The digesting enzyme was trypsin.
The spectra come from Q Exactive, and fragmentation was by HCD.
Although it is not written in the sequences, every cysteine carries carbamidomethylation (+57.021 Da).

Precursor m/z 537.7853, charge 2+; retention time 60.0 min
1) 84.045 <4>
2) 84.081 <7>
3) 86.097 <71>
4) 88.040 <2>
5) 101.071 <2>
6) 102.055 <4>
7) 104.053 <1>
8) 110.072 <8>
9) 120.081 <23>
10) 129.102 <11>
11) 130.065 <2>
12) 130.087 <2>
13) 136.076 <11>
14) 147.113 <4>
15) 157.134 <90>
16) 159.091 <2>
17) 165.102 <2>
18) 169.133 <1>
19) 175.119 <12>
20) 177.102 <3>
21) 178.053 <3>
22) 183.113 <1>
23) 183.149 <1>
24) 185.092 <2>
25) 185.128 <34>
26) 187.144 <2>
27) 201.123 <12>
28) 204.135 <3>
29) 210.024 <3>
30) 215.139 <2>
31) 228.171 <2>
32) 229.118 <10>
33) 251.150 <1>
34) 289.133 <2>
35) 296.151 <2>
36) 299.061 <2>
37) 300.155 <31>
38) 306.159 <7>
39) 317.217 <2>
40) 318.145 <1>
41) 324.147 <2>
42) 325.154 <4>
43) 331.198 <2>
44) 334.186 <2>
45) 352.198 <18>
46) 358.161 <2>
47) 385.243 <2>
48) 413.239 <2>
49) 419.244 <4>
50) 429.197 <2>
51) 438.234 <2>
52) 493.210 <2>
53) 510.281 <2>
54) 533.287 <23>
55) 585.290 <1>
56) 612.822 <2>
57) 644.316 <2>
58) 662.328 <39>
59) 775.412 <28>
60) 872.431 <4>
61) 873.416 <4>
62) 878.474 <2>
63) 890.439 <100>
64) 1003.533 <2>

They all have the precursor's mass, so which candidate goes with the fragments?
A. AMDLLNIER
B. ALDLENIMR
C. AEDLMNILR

It is B, ALDLENIMR. b and y ions matched to peaks: 2 for A, 10 for B and 3 for C.

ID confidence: 0.99
Labelled peaks:
y7 890.439
a2 157.134
imm L/I 86.097
y5 662.328
b2 185.128
b3 300.155
y6 775.412
y4 533.287
y1 175.119
LD-CO internal 201.123
LD internal 229.118
y2 306.159
imm E 102.055
imm E-H2O 84.045
y7-NH3 873.416
y3 419.244
y7-H2O 872.431
a4 385.243
y5-H2O 644.316
imm D 88.040
DLE internal 358.161
y2-NH3 289.133
b4 413.239
imm M 104.053